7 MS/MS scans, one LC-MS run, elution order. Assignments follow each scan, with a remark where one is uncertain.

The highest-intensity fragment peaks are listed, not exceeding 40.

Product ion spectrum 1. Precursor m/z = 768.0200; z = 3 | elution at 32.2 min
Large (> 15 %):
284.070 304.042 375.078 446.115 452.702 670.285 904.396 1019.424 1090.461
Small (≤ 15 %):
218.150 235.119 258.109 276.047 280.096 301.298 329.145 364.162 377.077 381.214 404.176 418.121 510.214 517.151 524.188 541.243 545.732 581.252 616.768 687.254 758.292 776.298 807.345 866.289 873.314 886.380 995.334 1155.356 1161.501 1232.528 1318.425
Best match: unidentified

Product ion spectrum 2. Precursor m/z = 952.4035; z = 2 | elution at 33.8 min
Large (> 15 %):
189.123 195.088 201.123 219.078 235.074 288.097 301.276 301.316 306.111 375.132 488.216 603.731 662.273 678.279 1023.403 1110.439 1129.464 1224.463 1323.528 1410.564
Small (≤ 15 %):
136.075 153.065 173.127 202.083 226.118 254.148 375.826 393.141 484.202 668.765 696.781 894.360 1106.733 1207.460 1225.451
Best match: GHPQEESEESNVSM[Oxidation]ASLG
Reliability: almost certain
Peptide ends: one end was not made by the enzyme
Annotated peaks: internal-SL-CO (173.13), y2+ (189.12), b2+ (195.09), internal-SL (201.12), internal-SN (202.08), internal-M[Oxidation]A (219.08), internal-PQ (226.12), internal-SM[Oxidation] (235.07), internal-SM[Oxidation]A (306.11), internal-SM[Oxidation]AS (393.14), internal-PQEE (484.20), b11-H2O++ (603.73), b12++ (662.27), b6+ (678.28), b13-H2O++ (696.78), b8+ (894.36), b9+ (1023.40), b10+ (1110.44), b11-NH3+ (1207.46), b11+ (1224.46), b12+ (1323.53), b13+ (1410.56)

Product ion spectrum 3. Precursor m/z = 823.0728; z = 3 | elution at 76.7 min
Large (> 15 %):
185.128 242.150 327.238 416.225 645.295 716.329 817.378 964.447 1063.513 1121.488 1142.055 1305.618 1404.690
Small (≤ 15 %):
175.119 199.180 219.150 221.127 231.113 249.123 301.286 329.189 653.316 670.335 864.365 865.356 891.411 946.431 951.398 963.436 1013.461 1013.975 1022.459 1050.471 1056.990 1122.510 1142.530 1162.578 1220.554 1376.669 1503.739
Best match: ALGISPFHEH[Oxidation]AEVVFTANDSGPR
Reliability: less likely
Could also be: ALGISPFH[Oxidation]EHAEVVFTANDSGPR (less likely)
Localization is not certain.
Annotated peaks, taking the likeliest candidate: y1+ (175.12), b2+ (185.13), internal-FT-CO (221.13), internal-FT-H2O (231.11), b3+ (242.15), internal-FT (249.12), y3+ (329.19), y4+ (416.23), y6+ (645.30), b12++ (653.32), y7+ (716.33), y8+ (817.38), y16++ (891.41), y9-H2O+ (946.43), y9+ (964.45), y18++ (1013.46), y19++ (1056.99), y10+ (1063.51), y11+ (1162.58), b12+ (1305.62), b13+ (1404.69), b14+ (1503.74)

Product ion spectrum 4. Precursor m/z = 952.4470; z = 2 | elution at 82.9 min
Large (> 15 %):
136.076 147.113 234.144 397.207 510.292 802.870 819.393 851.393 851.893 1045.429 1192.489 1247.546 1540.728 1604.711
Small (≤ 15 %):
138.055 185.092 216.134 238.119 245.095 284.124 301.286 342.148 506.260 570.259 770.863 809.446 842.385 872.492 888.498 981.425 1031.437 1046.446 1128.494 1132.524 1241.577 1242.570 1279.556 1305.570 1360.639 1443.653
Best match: TTPPM[Oxidation]LDSD[Dehydrated]GSFFLYSK
Reliability: less likely
Could also be: TTPPM[Oxidation]LDSDGS[Dehydrated]FFLYSK (less likely); TTPPM[Oxidation]LDS[Dehydrated]DGSFFLYSK (less likely)
Localization is not certain.
Annotated peaks, taking the likeliest candidate: immonium Y (136.08), y1+ (147.11), b2-H2O+ (185.09), y2-H2O+ (216.13), y2+ (234.14), internal-PM[Oxidation] (245.10), internal-PPM[Oxidation] (342.15), b4+ (397.21), y4+ (510.29), internal-PPM[Oxidation]LD (570.26), y14-CH4SO++ (770.86), y14++ (802.87), y15-CH4SO++ (819.39), y15-H2O++ (842.39), y15++ (851.39), y15++ isotope (851.89), y10+ (1132.52), y12+ (1360.64), y14-CH4SO+ (1540.73)

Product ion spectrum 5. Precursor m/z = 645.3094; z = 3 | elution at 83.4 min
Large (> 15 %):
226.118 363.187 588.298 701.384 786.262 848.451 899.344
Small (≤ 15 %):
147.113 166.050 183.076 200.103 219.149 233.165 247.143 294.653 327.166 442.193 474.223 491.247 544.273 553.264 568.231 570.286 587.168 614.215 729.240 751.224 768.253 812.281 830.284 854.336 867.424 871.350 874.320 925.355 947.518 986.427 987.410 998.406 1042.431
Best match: AQGFTEDTIVFLPQTDK + an aluminium ion in place of three protons (+23.958 Da) (site open)
Reliability: highly likely
Annotated peaks: y1+ (147.11), b2-NH3+ (183.08), b2+ (200.10), internal-VF-CO (219.15), internal-PQ (226.12), internal-VF (247.14), y5++ (294.65), internal-PQT (327.17), y3+ (363.19), internal-PQTD (442.19), y4-NH3+ (474.22), y4+ (491.25), y5-H2O+ (570.29), y5+ (588.30), y6+ (701.38), y7+ (848.45), b8+ (874.32), y8+ (947.52)

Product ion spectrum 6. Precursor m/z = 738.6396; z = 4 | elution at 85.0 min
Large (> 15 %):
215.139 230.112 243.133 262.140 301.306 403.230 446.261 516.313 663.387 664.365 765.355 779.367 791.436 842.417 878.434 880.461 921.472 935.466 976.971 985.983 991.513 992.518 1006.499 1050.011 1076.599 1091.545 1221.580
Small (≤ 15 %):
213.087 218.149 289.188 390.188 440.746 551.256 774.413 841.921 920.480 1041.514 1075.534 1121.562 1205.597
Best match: SRIQVRLGEHN[Deamidated]IDVLEGNEQFINAAK
Reliability: about even
Could also be: SRIQ[Deamidated]VRLGEHNIDVLEGNEQFINAAK (less likely); SRIQVRLGEHNIDVLEGN[Deamidated]EQFINAAK (less likely); SRIQVRLGEHNIDVLEGNEQFINAAK at M+1 (less likely)
Annotated peaks, taking the likeliest candidate: y2+ (218.15), y3+ (289.19), y4+ (403.23), y5+ (516.31), y6+ (663.39), y7-NH3+ (774.41), y7+ (791.44), y8+ (920.48), y19++ (1050.01), y10+ (1091.55)

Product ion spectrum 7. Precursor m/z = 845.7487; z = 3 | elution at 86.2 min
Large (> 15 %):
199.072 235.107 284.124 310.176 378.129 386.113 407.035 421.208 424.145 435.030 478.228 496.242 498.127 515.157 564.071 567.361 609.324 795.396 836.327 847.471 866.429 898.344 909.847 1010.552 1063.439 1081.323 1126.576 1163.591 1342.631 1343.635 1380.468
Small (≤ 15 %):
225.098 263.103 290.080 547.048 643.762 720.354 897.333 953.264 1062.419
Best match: TTPPM[Oxidation]LDSDGSFFLYSK[Carbamidomethyl]LTVDK
Reliability: less likely
Annotated peaks: y7+ (847.47), y8+ (1010.55)

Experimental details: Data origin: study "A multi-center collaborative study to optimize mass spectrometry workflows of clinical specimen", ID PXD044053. This sample is of Homo sapiens origin. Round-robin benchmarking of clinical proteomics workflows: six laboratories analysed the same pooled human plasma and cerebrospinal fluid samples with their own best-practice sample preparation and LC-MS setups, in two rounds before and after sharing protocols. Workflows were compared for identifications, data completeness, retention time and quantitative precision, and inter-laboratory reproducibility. Digestion protease: trypsin. These are HCD spectra.